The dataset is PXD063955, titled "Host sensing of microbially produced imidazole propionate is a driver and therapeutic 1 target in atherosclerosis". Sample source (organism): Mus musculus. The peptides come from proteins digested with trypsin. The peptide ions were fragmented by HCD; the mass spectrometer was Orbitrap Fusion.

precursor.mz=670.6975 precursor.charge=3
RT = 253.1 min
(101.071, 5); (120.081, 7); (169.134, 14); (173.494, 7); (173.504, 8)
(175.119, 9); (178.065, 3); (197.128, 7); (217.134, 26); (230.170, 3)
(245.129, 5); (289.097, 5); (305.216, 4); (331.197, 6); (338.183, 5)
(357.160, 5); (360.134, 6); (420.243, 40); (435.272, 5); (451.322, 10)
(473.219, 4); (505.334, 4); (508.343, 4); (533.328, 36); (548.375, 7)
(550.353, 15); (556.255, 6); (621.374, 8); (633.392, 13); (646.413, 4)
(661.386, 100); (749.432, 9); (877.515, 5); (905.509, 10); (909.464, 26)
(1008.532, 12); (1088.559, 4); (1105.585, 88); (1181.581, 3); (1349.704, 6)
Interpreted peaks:
175.119  y1
338.183  y2
621.374  y5
749.432  y6
909.464  y7
1008.532  y8
1105.585  y9
1349.704  y11
420.243  b1
533.328  b2
661.386  b3
905.509  b5
1088.559  y9-NH3
505.334  a2
633.392  a3
877.515  a5
169.134  int(PV-CO)
197.128  int(PV)
217.134  int(PF-CO)
245.129  int(PF)
289.097  int(C[Carbamidomethyl]Q)
357.160  int(PVC[Carbamidomethyl])
360.134  int(C[Carbamidomethyl]QA)
473.219  int(C[Carbamidomethyl]QAL)
556.255  int(PVC[Carbamidomethyl]QA)
101.071  immonium Q
120.081  immonium F
305.216  tag ion
Top hit: [TMTpro]-DLQPFPVC[Carbamidomethyl]QALVYR (uncertain); else [TMTpro]-DLQPFPVC[Carbamidomethyl]QAIVYR (uncertain)
Neutral mass: 2009.071 Da